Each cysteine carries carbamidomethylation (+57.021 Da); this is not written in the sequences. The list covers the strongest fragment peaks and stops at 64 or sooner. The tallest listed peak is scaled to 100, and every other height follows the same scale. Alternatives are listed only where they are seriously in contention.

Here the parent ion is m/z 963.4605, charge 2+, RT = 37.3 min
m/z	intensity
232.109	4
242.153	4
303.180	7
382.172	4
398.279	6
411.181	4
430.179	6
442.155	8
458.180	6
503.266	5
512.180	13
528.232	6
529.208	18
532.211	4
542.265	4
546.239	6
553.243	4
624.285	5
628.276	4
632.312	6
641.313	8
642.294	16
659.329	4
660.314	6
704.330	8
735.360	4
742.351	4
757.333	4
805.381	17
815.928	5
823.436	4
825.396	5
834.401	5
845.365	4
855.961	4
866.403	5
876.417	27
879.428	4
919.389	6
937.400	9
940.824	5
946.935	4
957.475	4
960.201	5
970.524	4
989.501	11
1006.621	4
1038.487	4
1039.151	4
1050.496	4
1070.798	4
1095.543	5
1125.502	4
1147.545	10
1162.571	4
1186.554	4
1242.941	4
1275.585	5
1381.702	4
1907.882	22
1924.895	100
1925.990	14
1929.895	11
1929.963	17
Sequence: QMNTALDYIATADSQGAR (fairly high)
Chemical formula: C79H128N24O30S; Monoisotopic mass: 1924.8949 Da; Error: +6.0 ppm; Share of listed intensity explained: 31%; Cleavages seen: 7 of 17; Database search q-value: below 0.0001; Protein: NADP+-dependent gamma-glutamyl-gamma-aminobutyraldehyde dehydrogenase (CCNA_03243, A0A0H3CB65); Taxon: Caulobacter vibrioides
Explained peaks:
232.109	a2
303.180	y3
528.232	b5-H2O
529.208	b5-NH3
546.239	b5
641.313	b6-H2O
642.294	b6-NH3
659.329	b6
704.330	y7
757.333	b7-NH3
805.381	y8
825.396	y16-NH3(2+)
876.417	y9
919.389	b8-H2O
937.400	b8
989.501	y10
1050.496	b9
1275.585	b12-H2O

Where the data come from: organism=Caulobacter vibrioides NA1000. Sample conditions: strain: NA1000; material: whole cells. Enzyme: trypsin. Mass spectrometer used: timsTOF Pro.